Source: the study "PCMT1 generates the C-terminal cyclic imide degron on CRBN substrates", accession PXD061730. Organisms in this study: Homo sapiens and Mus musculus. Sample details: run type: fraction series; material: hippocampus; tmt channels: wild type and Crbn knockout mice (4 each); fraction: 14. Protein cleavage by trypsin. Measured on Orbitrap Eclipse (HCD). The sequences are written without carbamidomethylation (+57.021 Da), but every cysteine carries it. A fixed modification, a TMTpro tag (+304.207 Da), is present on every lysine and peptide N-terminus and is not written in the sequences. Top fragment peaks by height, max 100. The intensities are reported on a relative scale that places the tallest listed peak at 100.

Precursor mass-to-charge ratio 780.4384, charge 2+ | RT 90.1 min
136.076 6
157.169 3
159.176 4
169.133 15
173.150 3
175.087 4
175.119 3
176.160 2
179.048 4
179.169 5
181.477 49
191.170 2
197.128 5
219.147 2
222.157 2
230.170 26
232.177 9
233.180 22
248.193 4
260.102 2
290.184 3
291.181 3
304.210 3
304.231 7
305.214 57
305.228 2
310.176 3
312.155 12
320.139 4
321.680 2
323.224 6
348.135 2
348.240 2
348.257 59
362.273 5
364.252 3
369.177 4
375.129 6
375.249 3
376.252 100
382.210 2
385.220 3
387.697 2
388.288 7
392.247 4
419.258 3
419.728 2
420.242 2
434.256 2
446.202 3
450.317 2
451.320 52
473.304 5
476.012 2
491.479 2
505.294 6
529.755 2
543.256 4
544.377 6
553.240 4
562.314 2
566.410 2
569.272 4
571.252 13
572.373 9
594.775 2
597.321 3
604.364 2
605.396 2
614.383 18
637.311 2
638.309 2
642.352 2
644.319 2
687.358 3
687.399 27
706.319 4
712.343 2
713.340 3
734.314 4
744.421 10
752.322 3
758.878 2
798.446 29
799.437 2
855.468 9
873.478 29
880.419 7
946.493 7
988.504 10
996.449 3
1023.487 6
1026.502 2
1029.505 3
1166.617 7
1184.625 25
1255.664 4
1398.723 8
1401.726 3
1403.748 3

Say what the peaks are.
imm(Y) (136.076), int. PV-CO (169.133), int. PV (197.128), int. GW(ox) (260.102), intact tag (305.214), int. PVD (312.155), a1 (348.257), int. PVDG (369.177), int. DGW(ox) (375.129), b1 (376.252), y1 (451.320), b2 (473.304), a3 (544.377), int. PVDGW(ox) (571.252), b3 (572.373), y2 (614.383), b4 (687.399), int. PVDGW(ox)Y (734.314), b5 (744.421), y3-H2O (798.446), y3-NH3 (799.437), y4-H2O (855.468), y4 (873.478), b6 (946.493), y5 (988.504), y7-H2O (1166.617), y7 (1184.625)

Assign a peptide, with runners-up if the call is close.
APVDGW(ox)YK (prob. 90%)

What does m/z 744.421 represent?
That peak, m/z 744.421, is b5: the first 5 residues (APVDG), charge 1+.

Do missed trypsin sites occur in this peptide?
None were missed.